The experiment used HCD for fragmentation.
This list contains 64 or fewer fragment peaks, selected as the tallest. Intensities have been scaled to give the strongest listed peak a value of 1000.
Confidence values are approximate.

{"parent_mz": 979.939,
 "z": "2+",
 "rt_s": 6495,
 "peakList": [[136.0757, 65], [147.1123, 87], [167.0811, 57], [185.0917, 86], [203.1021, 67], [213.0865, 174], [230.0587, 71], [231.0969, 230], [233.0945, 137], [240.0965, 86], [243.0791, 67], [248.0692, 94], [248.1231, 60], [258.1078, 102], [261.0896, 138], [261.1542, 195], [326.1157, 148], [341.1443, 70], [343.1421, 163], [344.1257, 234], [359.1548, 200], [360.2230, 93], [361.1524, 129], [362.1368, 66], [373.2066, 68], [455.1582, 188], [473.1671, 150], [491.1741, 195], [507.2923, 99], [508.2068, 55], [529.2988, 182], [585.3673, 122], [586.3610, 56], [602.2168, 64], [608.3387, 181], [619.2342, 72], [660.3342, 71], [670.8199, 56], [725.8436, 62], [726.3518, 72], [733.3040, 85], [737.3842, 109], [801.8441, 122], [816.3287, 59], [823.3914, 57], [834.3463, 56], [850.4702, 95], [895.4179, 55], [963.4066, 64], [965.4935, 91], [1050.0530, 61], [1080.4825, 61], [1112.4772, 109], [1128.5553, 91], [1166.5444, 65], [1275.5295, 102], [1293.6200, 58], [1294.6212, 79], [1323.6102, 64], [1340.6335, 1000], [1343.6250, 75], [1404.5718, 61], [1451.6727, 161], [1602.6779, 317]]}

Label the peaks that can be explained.
| m/z | ion |
|---|---|
| 147.1123 | y1+ |
| 261.1542 | y2+ |
| 360.2230 | y3+ |
| 507.2923 | y4+ |
| 608.3387 | y5+ |
| 737.3842 | y6+ |
| 850.4702 | y7+ |
| 965.4935 | y8+ |
| 1128.5553 | y9+ |
| 1340.6335 | y11+ |
| 670.8199 | y11++ |
| 261.0896 | b2+ |
| 362.1368 | b3+ |
| 491.1741 | b4+ |
| 619.2342 | b5+ |
| 1323.6102 | y11-NH3+ |
| 1451.6727 | y12-NH3+ |
| 725.8436 | y12-H2O++ |
| 243.0791 | b2-H2O+ |
| 344.1257 | b3-H2O+ |
| 473.1671 | b4-H2O+ |
| 602.2168 | b5-NH3+ |
| 233.0945 | a2+ |
| 185.0917 | internal-PD-CO |
| 203.1021 | internal-TE-CO |
| 213.0865 | internal-PD |
| 231.0969 | internal-TE |
| 240.0965 | internal-EQ-H2O |
| 258.1078 | internal-EQ |
| 341.1443 | internal-QPD |
| 359.1548 | internal-TEQ |
| 733.3040 | internal-PDYDLE |
| 136.0757 | imm Y |
| 726.3518 | y12-H2O++ isotope |

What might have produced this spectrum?
1. EMTEQPDYDLETFVNK (99%)

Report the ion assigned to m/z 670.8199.
The signal at m/z 670.8199 is annotated y11++: the last 11 residues (PDYDLETFVNK), charge 2+.

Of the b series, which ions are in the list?
b2, b3, b4 and b5.